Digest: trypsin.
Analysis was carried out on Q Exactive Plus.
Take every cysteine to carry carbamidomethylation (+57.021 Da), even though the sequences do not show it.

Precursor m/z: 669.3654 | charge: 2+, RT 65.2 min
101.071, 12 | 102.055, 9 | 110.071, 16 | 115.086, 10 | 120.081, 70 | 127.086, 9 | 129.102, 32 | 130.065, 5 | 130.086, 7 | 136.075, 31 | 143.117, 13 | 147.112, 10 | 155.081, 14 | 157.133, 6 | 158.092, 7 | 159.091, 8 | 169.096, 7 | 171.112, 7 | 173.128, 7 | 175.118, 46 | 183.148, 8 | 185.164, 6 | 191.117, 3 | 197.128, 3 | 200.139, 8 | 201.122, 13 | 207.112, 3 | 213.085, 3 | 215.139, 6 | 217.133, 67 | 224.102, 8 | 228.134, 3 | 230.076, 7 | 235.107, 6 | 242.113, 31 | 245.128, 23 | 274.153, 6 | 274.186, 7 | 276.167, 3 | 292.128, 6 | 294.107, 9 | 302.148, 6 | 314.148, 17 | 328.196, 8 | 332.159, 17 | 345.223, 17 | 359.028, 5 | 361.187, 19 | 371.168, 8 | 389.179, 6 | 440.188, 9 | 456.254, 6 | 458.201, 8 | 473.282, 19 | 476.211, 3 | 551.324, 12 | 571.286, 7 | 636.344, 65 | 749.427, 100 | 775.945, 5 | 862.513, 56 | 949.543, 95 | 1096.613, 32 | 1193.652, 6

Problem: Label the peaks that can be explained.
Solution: y1 (175.12), y2 (274.19), y3 (345.22), y4 (473.28), y5 (636.34), y6 (749.43), y7 (862.51), y8 (949.54), y9 (1096.61), b3 (242.11), b4 (389.18), b5 (476.21), y1-NH3 (158.09), y3-NH3 (328.20), y4-NH3 (456.25), b3-H2O (224.10), b4-H2O (371.17), b5-H2O (458.20), b6-H2O (571.29), a4 (361.19), int. GP-CO (127.09), int. AV-CO (143.12), int. GP (155.08), int. AV (171.11), int. SI-CO (173.13), int. SI (201.12), int. FS-CO (207.11), int. PF-CO (217.13), int. FS (235.11), int. PF (245.13), int. YQ (292.13), int. GPF (302.15), int. PFS-H2O (314.15), int. PFS (332.16), imm Q (101.07), imm F (120.08), imm Y (136.08)

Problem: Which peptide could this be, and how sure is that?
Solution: SGPFSILYQAVR - 0.99